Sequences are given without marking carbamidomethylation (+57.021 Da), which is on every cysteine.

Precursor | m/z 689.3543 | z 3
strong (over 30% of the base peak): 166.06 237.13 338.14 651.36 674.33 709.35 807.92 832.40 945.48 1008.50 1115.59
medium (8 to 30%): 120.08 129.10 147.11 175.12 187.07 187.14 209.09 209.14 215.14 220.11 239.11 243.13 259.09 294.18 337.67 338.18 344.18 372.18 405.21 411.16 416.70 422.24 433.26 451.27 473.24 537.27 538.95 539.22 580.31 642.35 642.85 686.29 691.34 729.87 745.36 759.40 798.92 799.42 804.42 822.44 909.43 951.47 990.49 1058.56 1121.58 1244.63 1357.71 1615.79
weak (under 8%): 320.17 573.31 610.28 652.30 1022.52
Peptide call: VHTIEEIEGLISAHDQFK
Probability: 99%
Monoisotopic mass: 2065.0480 Da
Cleavages seen: 16 of 17
Protein's organism: Homo sapiens
Neutral mass: 2065.041 Da
Order not fixed by the main ion series: V1-H2
Peak labels: y1 at 147.11, y2 at 294.18, y3 at 422.24, y4 at 537.27, y5 at 674.33, y5²⁺ at 337.67, y6 at 745.36, y7 at 832.40, y7²⁺ at 416.70, y8 at 945.48, y8²⁺ at 473.24, y9 at 1058.56, y10 at 1115.59, y11 at 1244.63, y12 at 1357.71, y14 at 1615.79, b2 at 237.13, b3 at 338.18, b4 at 451.27, b5 at 580.31, b6 at 709.35, b7 at 822.44, b8 at 951.47, b9 at 1008.50, b10 at 1121.58, y1-H2O at 129.10, y3-NH3 at 405.21, b3-H2O at 320.17, b4-H2O at 433.26, b6-H2O at 691.34, b7-H2O at 804.42, b9-H2O at 990.49, a2 at 209.14, int. EG at 187.07, int. TI-CO at 187.14, int. TI at 215.14, int. HT at 239.11, int. IE at 243.13, int. EE at 259.09, int. TIE at 344.18, int. IEE at 372.18, int. SAHD at 411.16, immonium F at 120.08

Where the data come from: Material from Homo sapiens was analysed. Conditions of this sample: clinical group: histologically normal; time: adult; material: natural killer cells; extract: basic reversed-phase peptide fractionation; method: basic reversed-phase fractionation, LTQ Orbitrap Elite; fraction: 02. The fragments were produced by HCD.